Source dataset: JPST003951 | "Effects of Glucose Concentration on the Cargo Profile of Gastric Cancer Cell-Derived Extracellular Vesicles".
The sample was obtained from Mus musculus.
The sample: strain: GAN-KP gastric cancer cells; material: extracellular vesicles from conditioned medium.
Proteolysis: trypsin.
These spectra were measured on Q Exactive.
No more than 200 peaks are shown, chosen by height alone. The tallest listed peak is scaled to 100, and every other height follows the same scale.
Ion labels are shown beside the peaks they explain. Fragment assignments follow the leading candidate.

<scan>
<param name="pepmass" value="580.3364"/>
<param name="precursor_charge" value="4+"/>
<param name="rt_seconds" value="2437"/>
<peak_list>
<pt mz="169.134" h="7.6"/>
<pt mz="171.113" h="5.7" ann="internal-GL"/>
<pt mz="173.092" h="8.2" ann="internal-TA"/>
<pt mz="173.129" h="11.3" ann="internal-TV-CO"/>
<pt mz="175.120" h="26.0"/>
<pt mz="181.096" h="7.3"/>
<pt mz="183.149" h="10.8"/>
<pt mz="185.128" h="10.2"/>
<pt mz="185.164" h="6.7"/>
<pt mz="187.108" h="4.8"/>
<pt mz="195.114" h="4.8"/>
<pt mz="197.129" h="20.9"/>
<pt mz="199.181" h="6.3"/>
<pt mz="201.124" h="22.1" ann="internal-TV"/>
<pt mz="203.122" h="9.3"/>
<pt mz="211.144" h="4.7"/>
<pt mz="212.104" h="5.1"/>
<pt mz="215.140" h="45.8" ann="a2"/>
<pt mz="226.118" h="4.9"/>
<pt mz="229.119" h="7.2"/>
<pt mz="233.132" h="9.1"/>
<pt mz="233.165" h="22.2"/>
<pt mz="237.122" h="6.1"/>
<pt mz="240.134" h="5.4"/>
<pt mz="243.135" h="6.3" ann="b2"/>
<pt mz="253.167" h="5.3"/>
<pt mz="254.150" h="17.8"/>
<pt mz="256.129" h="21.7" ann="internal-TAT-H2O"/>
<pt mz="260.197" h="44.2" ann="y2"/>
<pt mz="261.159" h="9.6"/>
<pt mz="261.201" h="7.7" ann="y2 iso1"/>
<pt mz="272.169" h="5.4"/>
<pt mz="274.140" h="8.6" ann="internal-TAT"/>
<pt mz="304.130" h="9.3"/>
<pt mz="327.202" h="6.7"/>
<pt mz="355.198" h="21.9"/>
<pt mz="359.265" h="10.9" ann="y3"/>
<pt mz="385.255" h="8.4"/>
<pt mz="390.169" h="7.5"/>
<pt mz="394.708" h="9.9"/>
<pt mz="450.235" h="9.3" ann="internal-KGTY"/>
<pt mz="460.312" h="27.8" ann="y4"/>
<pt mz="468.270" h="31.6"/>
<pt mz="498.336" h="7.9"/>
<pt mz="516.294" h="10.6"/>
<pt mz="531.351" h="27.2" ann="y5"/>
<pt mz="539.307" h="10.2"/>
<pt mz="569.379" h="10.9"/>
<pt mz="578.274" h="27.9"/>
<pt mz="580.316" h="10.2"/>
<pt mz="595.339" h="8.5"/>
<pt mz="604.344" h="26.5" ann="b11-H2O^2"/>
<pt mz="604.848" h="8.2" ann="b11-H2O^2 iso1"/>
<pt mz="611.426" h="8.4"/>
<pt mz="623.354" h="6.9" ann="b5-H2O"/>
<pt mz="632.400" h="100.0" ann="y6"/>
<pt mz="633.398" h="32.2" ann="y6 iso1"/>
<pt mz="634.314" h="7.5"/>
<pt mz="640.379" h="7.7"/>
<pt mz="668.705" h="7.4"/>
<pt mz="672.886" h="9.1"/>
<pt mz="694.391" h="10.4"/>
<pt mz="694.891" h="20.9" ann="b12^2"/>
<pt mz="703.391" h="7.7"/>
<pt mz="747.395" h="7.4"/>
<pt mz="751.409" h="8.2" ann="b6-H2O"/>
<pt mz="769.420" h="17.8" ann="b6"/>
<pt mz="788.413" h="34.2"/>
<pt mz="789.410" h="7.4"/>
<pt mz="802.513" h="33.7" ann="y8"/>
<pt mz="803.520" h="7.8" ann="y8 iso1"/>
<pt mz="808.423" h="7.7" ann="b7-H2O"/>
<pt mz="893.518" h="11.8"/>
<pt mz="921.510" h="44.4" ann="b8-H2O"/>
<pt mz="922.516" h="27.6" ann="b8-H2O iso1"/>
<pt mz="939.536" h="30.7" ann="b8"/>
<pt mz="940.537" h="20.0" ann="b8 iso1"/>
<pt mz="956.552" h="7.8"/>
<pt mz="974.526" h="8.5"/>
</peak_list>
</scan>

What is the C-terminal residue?
That is lysine (K).

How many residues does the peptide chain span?
21 residues long.

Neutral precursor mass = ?
By the relation M = (m/z − 1.00728) × 4, M is 2317.316 Da.

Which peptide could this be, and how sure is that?
EIIREQGLKGTYQGLTATVLK
ID confidence: 0.99
Also possible: none found

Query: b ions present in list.
b2, b6, b8 and b12.

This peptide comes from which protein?
Tricarboxylate transport protein, mitochondrial (Slc25a1, Q8JZU2), residues 170 to 190.

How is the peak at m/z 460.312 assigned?
The identity of the m/z 460.312 peak is y4: the last 4 residues (TVLK), charge 1+.

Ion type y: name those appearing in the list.
y2, y3, y4, y5, y6 and y8.